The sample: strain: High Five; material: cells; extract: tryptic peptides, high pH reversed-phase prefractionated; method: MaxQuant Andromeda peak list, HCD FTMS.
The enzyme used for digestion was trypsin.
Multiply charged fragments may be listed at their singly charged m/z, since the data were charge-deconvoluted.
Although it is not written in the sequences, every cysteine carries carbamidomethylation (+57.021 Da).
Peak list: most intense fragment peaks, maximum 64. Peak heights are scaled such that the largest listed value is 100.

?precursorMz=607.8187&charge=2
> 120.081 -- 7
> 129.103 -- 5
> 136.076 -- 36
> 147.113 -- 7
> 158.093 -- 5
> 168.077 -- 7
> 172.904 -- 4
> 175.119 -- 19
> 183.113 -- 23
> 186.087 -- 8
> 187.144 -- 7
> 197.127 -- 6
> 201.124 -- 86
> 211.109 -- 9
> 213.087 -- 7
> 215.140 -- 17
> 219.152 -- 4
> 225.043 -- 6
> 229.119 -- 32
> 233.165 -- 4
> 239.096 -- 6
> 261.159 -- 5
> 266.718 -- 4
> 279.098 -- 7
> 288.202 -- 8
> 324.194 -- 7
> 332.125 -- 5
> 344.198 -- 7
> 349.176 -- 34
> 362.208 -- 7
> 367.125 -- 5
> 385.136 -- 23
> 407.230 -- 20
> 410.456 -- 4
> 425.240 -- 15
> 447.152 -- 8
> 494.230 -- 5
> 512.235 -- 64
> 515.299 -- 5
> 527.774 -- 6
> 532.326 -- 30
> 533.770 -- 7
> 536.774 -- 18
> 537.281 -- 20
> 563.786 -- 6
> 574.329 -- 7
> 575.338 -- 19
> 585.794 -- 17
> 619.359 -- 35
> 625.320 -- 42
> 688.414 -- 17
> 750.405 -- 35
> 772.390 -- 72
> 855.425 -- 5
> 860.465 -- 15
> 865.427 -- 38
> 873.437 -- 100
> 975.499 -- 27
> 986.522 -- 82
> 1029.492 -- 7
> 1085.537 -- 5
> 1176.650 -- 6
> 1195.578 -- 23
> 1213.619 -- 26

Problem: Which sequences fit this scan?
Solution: EVLTFIYSDK [secure]

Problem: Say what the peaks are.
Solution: {"120.08": "F immonium", "129.10": "y1-H2O", "136.08": "Y immonium", "147.11": "y1", "187.14": "internal-LT-CO", "197.13": "internal-LT-H2O", "201.12": "a2", "211.11": "b2-H2O", "215.14": "internal-LT", "229.12": "b2", "233.17": "internal-FI-CO", "261.16": "internal-FI", "324.19": "b3-H2O", "344.20": "internal-LTF-H2O", "349.18": "y3", "362.21": "internal-LTF", "425.24": "b4-H2O", "494.23": "y4-H2O", "512.24": "y4", "625.32": "y5", "772.39": "y6", "855.43": "y7-H2O", "873.44": "y7", "986.52": "y8"}

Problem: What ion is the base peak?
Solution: Identity of m/z 873.437: y7 - the last 7 residues (TFIYSDK), charge 1+.

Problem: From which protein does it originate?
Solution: Speckle-type POZ protein-like (LOC118271094, A0A9R0D7D1, Spodoptera frugiperda), residues 267 to 276 (other genes whose proteins hold it: 2).

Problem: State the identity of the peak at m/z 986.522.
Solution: m/z 986.522 corresponds to y8, i.e. the last 8 residues (LTFIYSDK), charge 1+.